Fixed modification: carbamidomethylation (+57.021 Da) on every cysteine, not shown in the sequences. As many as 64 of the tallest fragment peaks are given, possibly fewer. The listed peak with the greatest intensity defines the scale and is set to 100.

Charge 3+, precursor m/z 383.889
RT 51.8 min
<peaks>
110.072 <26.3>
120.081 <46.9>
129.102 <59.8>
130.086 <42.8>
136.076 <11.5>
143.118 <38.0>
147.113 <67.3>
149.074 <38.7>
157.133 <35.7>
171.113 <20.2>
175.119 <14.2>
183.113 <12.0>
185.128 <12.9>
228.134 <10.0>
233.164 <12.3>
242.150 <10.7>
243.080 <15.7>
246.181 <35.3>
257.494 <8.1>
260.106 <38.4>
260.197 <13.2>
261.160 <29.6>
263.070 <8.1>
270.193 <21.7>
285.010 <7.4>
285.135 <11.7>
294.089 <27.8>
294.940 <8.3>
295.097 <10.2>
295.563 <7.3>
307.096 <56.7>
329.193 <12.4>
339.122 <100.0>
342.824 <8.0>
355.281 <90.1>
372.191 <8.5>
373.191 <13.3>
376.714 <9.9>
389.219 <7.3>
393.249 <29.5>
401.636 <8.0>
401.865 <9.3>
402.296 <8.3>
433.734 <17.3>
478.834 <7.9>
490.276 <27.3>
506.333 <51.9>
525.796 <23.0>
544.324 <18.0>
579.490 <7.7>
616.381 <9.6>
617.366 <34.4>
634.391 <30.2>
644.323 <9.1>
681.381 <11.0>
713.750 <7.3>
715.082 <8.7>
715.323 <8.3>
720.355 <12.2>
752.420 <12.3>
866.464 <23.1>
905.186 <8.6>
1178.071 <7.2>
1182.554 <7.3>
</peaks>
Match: VALNAHHFLK
Confidence in the match: 99%
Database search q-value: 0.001 | Taxon: Phaffia rhodozyma | Neutral mass: 1148.645 Da | Termini: one end was not made by the enzyme | Residues the ladder does not order: H7-F8
Assigned peaks: 147.11: y1, 260.20: y2, 544.32: y4, 681.38: y5, 752.42: y6, 376.71: y6^2, 866.46: y7, 433.73: y7^2, 490.28: y8^2, 525.80: y9^2, 171.11: b2, 129.10: y1-18, 130.09: y1-17, 143.12: a2, 110.07: immonium H, 120.08: immonium F

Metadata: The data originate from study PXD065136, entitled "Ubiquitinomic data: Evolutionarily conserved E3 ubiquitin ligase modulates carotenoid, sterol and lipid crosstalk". The sample was prepared from Phaffia rhodozyma. Experimental condition: strain: CBS 6938; genotype: wild type; material: cells; time: 12 h culture; extract: K-ε-GG ubiquitin remnant peptide enrichment. Digestion protease: trypsin. The measurements used Q Exactive HF-X as the mass spectrometer and HCD for fragmentation.